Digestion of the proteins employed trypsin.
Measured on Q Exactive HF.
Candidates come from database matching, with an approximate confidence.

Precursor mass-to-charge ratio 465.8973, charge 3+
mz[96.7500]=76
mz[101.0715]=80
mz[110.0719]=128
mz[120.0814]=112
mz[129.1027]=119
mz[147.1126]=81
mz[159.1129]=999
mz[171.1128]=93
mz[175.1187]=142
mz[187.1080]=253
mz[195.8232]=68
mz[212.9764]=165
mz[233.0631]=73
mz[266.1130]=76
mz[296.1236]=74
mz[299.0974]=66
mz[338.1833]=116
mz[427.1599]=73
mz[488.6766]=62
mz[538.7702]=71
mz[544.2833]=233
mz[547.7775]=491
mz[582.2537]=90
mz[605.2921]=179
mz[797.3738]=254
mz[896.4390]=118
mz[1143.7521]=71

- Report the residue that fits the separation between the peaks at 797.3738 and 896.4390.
  For a gap of 99.0652, the match is valine (V), with residue mass 99.0684.

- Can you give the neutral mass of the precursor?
  First m/z − 1.00728, then × 3: 1394.670 Da.

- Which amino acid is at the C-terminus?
  Residue: arginine (R).

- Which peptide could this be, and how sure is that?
  SVDPTVSKDEYR 0.99

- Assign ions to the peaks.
  159.11 = a2 | 175.12 = y1 | 187.11 = b2 | 338.18 = y2 | 538.77 = y9-H2O^2 | 547.78 = y9^2 | 582.25 = y4 | 605.29 = y10^2 | 797.37 = y6 | 896.44 = y7

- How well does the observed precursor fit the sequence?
  The deviation from the calculated m/z of 465.8965 is +1.6 ppm.

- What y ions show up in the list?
  y1, y2, y4, y6, y7, y9 and y10.

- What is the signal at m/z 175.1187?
  The peak at m/z 175.1187 is assigned to y1, which represents the last residue (R), charge 1+.